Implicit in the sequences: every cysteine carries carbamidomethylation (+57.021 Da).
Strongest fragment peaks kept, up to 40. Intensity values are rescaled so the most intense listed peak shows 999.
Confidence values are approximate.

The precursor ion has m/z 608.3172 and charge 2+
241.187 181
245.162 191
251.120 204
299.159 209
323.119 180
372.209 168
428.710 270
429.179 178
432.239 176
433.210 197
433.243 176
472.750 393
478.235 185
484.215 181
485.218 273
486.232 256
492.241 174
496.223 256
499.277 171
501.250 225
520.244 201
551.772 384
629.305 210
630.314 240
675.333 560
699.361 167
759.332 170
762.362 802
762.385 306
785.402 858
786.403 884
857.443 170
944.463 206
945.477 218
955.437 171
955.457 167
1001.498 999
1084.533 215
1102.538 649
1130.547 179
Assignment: LTGS[Dehydrated]LSGWTSPK - possible; alternatively LTGSLS[Dehydrated]GWTSPK - unlikely
Observed mass: 1214.620 Da
Assignments (first sequence):
* 432.239 = y4
* 492.241 = y10-H2O 2+
* 501.250 = y10 2+
* 551.772 = y11 2+
* 675.333 = y6
* 762.362 = y7
* 857.443 = y8-H2O
* 944.463 = y9
* 1001.498 = y10
* 1084.533 = y11-H2O
* 1102.538 = y11

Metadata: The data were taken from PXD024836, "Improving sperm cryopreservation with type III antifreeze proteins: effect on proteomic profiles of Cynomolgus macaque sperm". The sample: organism: Macaca fascicularis; material: sperm. The peptides result from digestion with trypsin. Instrument = timsTOF Pro.